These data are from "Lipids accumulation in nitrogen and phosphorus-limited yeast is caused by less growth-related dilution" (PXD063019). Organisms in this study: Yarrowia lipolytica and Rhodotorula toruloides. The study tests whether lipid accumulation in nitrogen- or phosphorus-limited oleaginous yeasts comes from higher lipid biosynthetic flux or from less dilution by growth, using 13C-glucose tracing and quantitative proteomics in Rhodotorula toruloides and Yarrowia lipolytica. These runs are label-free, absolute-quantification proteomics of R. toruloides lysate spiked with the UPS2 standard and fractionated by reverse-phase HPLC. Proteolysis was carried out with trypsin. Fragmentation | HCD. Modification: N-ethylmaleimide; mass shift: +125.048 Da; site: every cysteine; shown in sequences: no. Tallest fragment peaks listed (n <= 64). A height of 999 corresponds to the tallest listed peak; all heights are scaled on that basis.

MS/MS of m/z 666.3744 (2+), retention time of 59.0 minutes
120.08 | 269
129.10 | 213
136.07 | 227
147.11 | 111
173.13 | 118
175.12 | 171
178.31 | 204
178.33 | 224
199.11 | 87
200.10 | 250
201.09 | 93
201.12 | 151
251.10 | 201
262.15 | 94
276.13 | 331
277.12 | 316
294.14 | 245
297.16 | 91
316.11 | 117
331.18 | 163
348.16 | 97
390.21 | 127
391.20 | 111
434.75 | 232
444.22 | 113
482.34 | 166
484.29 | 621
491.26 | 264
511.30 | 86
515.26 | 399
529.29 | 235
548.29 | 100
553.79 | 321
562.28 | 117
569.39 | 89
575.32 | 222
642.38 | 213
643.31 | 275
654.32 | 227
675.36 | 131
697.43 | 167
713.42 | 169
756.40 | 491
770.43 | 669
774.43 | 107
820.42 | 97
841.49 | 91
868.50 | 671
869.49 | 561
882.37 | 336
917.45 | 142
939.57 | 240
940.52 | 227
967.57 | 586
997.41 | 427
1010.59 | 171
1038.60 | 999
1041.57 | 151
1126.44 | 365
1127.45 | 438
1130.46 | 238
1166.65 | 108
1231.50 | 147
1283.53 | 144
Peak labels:
  120.08 Imm-F
  276.13 y2-H2O
  277.12 y2-NH3
  294.14 y2
  348.16 y3-NH3
  434.75 b9(2+)
  482.34 b4
  484.29 b10(2+)
  511.30 b11-NH3(2+)
  575.32 b12-NH3(2+)
  697.43 b7
  868.50 b9
  939.57 a10
  967.57 b10
  1038.60 b11
Putative IDs:
  RVLISGAGNVAQF (0.99)
Mods: none
Elemental formula: C59H98N18O17
Matched intensity: 34%
Observed mass: 1330.734 Da